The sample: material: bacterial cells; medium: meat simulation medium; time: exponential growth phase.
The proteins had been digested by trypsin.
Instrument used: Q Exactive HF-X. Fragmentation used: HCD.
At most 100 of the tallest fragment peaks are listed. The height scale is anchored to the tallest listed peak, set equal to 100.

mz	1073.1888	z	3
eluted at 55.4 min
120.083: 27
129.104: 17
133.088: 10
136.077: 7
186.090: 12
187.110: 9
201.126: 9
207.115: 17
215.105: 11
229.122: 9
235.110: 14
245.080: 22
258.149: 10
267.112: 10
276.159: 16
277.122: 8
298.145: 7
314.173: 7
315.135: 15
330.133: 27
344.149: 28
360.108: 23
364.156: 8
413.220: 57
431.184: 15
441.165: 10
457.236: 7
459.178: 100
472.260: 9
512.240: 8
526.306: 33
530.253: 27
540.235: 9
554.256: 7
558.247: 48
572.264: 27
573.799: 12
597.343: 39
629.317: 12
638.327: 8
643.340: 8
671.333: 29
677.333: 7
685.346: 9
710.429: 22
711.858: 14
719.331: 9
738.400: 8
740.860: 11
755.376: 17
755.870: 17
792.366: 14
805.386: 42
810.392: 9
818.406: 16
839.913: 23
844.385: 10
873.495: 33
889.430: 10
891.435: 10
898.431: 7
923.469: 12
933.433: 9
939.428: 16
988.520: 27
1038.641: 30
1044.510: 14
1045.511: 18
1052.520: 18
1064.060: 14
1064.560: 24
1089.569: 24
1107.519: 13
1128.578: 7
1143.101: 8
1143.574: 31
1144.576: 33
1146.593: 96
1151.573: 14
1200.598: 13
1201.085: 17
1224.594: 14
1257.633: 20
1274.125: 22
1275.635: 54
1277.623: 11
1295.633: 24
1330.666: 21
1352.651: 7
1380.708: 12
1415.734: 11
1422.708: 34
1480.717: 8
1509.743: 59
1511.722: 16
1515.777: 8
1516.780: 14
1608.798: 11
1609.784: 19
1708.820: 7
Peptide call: VDDEVLFDKYAGQEVSFEGTDYLALHEK (near certain, 99%)
Modifications: none | Theoretical neutral mass: 3216.5139 Da | Mass error: +9.5 ppm | From protein: Co-chaperonin GroES (groES, A0AB35G1H9) | Residues: 60-87 | Stretches of unproven order: V1-D2, K9-Y10, E27-K28
Identified fragments: {"120.08": "imm. F", "129.10": "y1-H2O", "136.08": "imm. Y", "186.09": "internal GQ", "187.11": "a2", "201.13": "internal EV-CO", "207.12": "y3²⁺", "215.11": "b2", "229.12": "internal EV", "235.11": "internal YA", "245.08": "internal DE", "258.15": "y2-H2O", "267.11": "internal HE", "276.16": "y2", "277.12": "internal FE", "315.14": "internal GQE", "330.13": "b3", "344.15": "internal DEV", "360.11": "internal DDE", "364.16": "internal SFE", "413.22": "y3", "431.18": "a4", "441.17": "b4-H2O", "457.24": "internal DEVL", "459.18": "b4", "526.31": "y4", "540.24": "b5-H2O", "558.25": "b5", "573.80": "y10²⁺", "597.34": "y5", "629.32": "y11-H2O²⁺", "638.33": "y11²⁺", "643.34": "a6", "671.33": "b6", "710.43": "y6", "711.86": "y12²⁺", "740.86": "b13²⁺", "755.38": "y13²⁺", "805.39": "b14²⁺", "818.41": "b7", "873.50": "y7", "889.43": "b16-H2O²⁺", "898.43": "b16²⁺", "933.43": "b8", "988.52": "y8", "1044.51": "b9-NH3", "1045.51": "b9-NH3 isotope", "1089.57": "y9", "1128.58": "y10-H2O", "1146.59": "y10", "1224.59": "b10", "1257.63": "y11-H2O", "1274.13": "y22²⁺", "1275.64": "y11", "1277.62": "b11-H2O", "1295.63": "b11", "1330.67": "y23²⁺", "1352.65": "b12", "1422.71": "y12", "1480.72": "b13", "1509.74": "y13", "1608.80": "y14", "1708.82": "b15"}
Further peaks fit a co-eluting peptide: AEISEVTGTIVSIEENPAER, 2+, precursor 1072.55. Ions: b3 314.17, y4 472.26, b5 530.25, y7 844.39, y10 1143.57, y14 1515.78